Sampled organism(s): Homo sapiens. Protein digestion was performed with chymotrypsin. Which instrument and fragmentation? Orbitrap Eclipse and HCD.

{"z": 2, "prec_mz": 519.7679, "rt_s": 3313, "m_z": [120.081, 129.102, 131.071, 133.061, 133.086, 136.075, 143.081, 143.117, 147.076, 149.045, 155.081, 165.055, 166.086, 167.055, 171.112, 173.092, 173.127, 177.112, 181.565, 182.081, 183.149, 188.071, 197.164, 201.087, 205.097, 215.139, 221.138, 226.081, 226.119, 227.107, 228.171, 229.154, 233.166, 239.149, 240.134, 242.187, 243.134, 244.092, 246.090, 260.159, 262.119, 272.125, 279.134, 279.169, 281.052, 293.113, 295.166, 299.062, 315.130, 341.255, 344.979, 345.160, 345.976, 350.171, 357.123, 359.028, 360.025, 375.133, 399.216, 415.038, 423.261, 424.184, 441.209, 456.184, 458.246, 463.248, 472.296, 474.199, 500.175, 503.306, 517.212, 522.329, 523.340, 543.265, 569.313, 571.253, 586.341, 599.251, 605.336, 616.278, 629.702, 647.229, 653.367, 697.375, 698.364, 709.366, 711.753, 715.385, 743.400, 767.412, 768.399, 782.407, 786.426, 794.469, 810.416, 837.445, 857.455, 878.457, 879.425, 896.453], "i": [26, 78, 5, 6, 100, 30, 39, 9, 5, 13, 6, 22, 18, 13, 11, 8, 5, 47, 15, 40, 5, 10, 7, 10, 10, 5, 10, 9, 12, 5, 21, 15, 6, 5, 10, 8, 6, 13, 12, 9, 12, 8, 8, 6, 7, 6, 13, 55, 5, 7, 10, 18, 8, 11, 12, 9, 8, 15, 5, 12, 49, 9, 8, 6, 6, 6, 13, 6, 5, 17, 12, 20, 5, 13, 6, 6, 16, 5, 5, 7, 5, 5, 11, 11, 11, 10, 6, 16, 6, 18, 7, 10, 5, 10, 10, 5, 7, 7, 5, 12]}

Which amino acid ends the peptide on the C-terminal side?
Y (tyrosine).

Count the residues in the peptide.
Residues: 9.

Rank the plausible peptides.
* AAENMVKLY [0.99]

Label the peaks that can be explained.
{"y3+": 423.26, "y1+": 182.08, "b2+": 143.08, "imm Y": 136.08, "y4+": 522.33, "int(NMV)": 345.16, "y6+": 767.41, "int(ENM)": 375.13, "y2+": 295.17, "int(MVKL)": 472.30, "b5+": 517.21, "y7+": 896.45, "int(ENM-H2O)": 357.12, "y5+": 653.37, "b3+": 272.13, "y7-H2O+": 878.46, "b8+": 857.46, "b6+": 616.28, "int(VKL)": 341.26, "int(ENMV)": 474.20, "b6-NH3+": 599.25, "y7-NH3+": 879.43, "b5-NH3+": 500.18, "int(AEN)": 315.13}

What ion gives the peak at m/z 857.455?
m/z 857.455 = b8+; the first 8 residues (AAENMVKL), charge 1+.

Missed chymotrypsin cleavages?
It contains 1, located after L8.

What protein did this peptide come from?
Succinate--CoA ligase [ADP-forming] subunit beta, mitochondrial (SUCLA2, Q9P2R7), residues 236 to 244.